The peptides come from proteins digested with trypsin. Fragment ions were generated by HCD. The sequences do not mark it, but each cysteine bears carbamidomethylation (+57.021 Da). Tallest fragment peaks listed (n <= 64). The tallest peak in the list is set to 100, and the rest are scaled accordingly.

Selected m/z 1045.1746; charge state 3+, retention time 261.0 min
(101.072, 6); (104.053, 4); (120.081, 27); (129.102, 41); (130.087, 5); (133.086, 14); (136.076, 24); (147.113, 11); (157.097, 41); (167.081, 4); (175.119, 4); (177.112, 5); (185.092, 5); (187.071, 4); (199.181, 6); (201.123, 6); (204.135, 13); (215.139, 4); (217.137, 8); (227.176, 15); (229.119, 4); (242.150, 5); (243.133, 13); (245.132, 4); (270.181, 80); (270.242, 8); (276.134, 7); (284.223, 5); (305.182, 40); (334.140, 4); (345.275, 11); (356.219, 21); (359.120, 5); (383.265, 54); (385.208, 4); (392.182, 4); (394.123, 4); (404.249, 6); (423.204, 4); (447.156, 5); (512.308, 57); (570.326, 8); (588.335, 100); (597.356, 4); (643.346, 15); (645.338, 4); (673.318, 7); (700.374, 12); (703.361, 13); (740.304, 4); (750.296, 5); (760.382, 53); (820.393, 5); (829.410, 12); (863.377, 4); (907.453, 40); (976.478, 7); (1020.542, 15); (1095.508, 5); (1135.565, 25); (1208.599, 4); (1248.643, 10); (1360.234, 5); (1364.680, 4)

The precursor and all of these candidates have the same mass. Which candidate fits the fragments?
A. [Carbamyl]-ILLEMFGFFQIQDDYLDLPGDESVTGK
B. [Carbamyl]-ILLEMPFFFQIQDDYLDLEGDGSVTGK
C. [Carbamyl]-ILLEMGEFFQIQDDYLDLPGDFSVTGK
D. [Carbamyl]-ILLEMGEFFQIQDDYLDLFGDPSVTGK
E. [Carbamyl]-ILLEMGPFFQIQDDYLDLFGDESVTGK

Answer: D

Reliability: firm, 99%
Assignments: 147.113 -> y1 +K | 204.135 -> y2 +G | 305.182 -> y3 +T | 404.249 -> y4 +V | 588.335 -> y6 +PS | 703.361 -> y7 +D | 760.382 -> y8 +G | 907.453 -> y9 +F | 1020.542 -> y10 +L | 1135.565 -> y11 +D | 1248.643 -> y12 +L | 157.097 -> b1 +[Carbamyl]-I | 270.181 -> b2 +L | 383.265 -> b3 +L | 512.308 -> b4 +E | 643.346 -> b5 +M | 700.374 -> b6 +G | 829.410 -> b7 +E | 976.478 -> b8 +F | 1364.680 -> b11 +FQI | 130.087 -> y1-NH3 | 570.326 -> y6-H2O | 129.102 -> a1 | 167.081 -> internal-PS-H2O | 185.092 -> internal-PS | 187.071 -> internal-GE | 199.181 -> internal-LL-CO | 201.123 -> internal-VT | 215.139 -> internal-LE-CO | 227.176 -> internal-LL | 229.119 -> internal-LD | 242.150 -> internal-QI | 243.133 -> internal-LE | 276.134 -> internal-FQ | 334.140 -> internal-GEF | 356.219 -> internal-LLE | 359.120 -> internal-QDD | 385.208 -> internal-PSVT | 392.182 -> internal-DYL | 394.123 -> internal-DDY | 423.204 -> internal-FFQ | 447.156 -> internal-EMGE | 101.072 -> imm. Q | 104.053 -> imm. M | 120.081 -> imm. F | 136.076 -> imm. Y